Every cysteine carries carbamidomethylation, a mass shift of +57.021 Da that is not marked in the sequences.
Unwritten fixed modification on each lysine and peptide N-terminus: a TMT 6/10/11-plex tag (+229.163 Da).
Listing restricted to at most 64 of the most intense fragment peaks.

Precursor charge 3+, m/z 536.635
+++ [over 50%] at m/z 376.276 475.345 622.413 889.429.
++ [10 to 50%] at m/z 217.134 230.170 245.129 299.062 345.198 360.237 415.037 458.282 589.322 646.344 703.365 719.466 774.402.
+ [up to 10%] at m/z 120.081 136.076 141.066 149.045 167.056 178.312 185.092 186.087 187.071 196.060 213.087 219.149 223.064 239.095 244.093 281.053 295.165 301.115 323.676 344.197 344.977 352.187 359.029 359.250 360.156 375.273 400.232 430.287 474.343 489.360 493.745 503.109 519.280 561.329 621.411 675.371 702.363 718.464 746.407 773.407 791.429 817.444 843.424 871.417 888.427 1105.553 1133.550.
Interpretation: DLMGGADPFVK
Confidence: very high
Lower-ranked matches: none close
Mods: only the fixed ones; Formula: C67[13C]8H120N14[15N]2O20S; Intensity explained: 82%; Precursor neutral mass: 1606.883 Da; Residues whose order the peaks leave open: none
Peaks accounted for:
m/z 376.276: y1 +K
m/z 475.345: y2 +V
m/z 622.413: y3 +F
m/z 719.466: y4 +P
m/z 360.237: y4^2
m/z 345.198: b1 +D
m/z 458.282: b2 +L
m/z 589.322: b3 +M
m/z 646.344: b4 +G
m/z 703.365: b5 +G
m/z 774.402: b6 +A
m/z 889.429: b7 +D
m/z 1133.550: b9 +PF
m/z 359.250: y1-17
m/z 871.417: b7-18
m/z 430.287: a2
m/z 561.329: a3
m/z 675.371: a5
m/z 746.407: a6
m/z 1105.553: a9
m/z 185.092: int. DP-28
m/z 186.087: int. GGA
m/z 187.071: int. AD
m/z 213.087: int. DP
m/z 217.134: int. PF-28
m/z 244.093: int. GAD
m/z 245.129: int. PF
m/z 301.115: int. GGAD
m/z 344.197: int. PFV
m/z 360.156: int. DPF
m/z 120.081: Imm-F
m/z 230.170: intact tag

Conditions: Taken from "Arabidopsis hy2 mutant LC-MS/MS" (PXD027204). The material is from Arabidopsis thaliana. Sample details: strain: Col-4; material: seedlings; genotype: wild type; medium: half-strength Murashige and Skoog, 1% sucrose, agar; fraction: 5. Proteolysis: trypsin. The instrument was Orbitrap Fusion Lumos, and the fragmentation method was HCD.